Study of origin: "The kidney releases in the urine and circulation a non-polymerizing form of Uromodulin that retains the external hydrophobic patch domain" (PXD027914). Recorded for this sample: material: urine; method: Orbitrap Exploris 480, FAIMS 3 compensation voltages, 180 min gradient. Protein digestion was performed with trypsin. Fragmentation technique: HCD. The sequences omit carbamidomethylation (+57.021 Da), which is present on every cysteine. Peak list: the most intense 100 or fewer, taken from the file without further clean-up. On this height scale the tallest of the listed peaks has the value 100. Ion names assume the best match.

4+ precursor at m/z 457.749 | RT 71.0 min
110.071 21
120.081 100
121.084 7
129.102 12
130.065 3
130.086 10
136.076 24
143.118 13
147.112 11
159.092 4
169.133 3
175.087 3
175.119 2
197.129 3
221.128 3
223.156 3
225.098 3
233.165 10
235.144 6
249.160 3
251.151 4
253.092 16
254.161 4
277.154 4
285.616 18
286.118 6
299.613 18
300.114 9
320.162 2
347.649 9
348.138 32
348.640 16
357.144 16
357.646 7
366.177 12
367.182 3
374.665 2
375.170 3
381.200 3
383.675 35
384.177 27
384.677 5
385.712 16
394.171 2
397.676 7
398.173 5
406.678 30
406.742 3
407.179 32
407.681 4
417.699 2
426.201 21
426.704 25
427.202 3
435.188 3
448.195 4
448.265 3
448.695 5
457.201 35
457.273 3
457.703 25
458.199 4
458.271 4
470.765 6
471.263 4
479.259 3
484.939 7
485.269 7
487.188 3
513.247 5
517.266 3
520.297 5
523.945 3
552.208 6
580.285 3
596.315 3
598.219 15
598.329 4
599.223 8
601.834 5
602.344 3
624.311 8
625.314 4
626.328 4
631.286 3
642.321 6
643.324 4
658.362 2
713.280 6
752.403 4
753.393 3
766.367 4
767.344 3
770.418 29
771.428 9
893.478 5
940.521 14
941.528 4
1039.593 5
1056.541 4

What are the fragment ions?
147.112: y1 +K; 517.266: y5; 770.418: y7 +PR; 385.712: y7^2; 940.521: y9 +GI; 470.765: y9^2; 1039.593: y10 +V; 520.297: y10^2; 601.834: y11^2 +Y; 484.939: y13^3 +HL; 513.247: b4; 626.328: b5 +L; 129.102: y1-H2O; 130.086: y1-NH3; 752.403: y7-H2O; 753.393: y7-NH3; 233.165: a2; 320.162: int YVG; 366.177: int LDH; 479.259: int LDHL; 624.311: int PRPSGE; 110.071: immonium H; 120.081: immonium F; 136.076: immonium Y; 121.084: immonium F M+1; 367.182: int LDH M+1; 471.263: y9^2 M+1; 485.269: y13^3 M+1; 625.314: int PRPSGE M+1; 771.428: y7 M+1; 941.528: y9 M+1

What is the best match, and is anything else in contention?
FLDHLYVGIPRPSGEK 0.99

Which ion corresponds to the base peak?
That peak, m/z 120.081, is immonium F: the immonium ion of phenylalanine.

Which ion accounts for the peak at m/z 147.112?
The ion y1 accounts for m/z 147.112: the last residue (K), charge 1+.